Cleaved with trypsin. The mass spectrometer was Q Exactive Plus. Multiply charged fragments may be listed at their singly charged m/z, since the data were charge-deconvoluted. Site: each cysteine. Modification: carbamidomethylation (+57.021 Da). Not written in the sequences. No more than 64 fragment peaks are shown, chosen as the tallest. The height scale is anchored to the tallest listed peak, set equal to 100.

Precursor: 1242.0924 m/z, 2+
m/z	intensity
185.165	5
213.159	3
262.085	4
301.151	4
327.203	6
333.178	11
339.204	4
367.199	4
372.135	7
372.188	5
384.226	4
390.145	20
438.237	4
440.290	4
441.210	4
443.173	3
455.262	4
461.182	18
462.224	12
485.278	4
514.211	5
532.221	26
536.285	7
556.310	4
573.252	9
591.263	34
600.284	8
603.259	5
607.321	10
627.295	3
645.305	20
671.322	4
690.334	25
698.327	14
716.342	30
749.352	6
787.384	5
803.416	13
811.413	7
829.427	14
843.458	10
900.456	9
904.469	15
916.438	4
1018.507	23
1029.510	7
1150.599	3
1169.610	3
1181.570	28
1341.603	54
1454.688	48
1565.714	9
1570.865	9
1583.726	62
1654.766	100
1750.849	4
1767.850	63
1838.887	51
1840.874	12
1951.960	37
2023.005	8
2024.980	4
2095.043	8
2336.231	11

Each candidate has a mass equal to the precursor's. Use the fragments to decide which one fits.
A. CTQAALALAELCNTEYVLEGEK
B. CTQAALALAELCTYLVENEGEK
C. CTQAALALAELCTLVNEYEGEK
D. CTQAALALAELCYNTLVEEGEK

Choice D, CTQAALALAELCYNTLVEEGEK. How many b and y ions does each candidate match? 20 for A, 20 for B, 20 for C and 25 for D.

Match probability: 99%
Assigned peaks: 333.18 is y(3), 462.22 is y(4), 591.26 is y(5), 690.33 is y(6), 803.42 is y(7), 904.47 is y(8), 1018.51 is y(9), 1181.57 is y(10), 1341.60 is y(11), 1454.69 is y(12), 1583.73 is y(13), 1654.77 is y(14), 1767.85 is y(15), 1838.89 is y(16), 1951.96 is y(17), 2023.01 is y(18), 262.09 is b(2), 390.15 is b(3), 461.18 is b(4), 532.22 is b(5), 645.31 is b(6), 716.34 is b(7), 829.43 is b(8), 900.46 is b(9), 1029.51 is b(10), 573.25 is y(5)-18, 1565.71 is y(13)-18, 372.14 is b(3)-18, 443.17 is b(4)-18, 514.21 is b(5)-18, 627.30 is b(6)-18, 698.33 is b(7)-18, 811.41 is b(8)-18, 185.17 is int(LV-28), 213.16 is int(LV), 301.15 is int(TQA), 327.20 is int(AALA), 372.19 is int(TQAA), 384.23 is int(QAAL)